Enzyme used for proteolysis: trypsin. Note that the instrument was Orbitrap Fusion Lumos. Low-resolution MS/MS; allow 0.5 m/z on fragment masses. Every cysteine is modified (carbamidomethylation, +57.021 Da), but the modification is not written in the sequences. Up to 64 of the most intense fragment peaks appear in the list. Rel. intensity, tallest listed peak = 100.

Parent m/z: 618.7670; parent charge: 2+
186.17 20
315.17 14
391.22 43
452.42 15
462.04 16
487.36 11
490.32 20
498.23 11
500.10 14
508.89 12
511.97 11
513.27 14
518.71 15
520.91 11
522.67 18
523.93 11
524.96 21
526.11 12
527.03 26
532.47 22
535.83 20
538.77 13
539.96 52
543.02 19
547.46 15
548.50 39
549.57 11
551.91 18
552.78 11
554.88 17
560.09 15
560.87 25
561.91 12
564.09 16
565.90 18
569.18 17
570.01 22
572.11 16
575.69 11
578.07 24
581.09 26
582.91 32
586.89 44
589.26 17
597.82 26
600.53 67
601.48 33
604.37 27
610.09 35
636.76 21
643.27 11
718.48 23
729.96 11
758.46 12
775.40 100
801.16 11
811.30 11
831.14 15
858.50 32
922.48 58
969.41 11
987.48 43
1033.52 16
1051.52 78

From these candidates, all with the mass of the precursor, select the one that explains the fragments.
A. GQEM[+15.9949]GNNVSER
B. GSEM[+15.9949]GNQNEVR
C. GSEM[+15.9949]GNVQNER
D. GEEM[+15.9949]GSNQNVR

A, sequence GQEM[+15.9949]GNNVSER. Matched b and y ions per candidate: 12 for A, 0 for B, 0 for C and 2 for D.

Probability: 0.99
Annotation:
391.22 → y3
490.32 → y4
604.37 → y5
718.48 → y6
775.40 → y7
922.48 → y8
1051.52 → y9
186.17 → b2
315.17 → b3
1033.52 → y9-H2O
610.09 → p-H2O 2+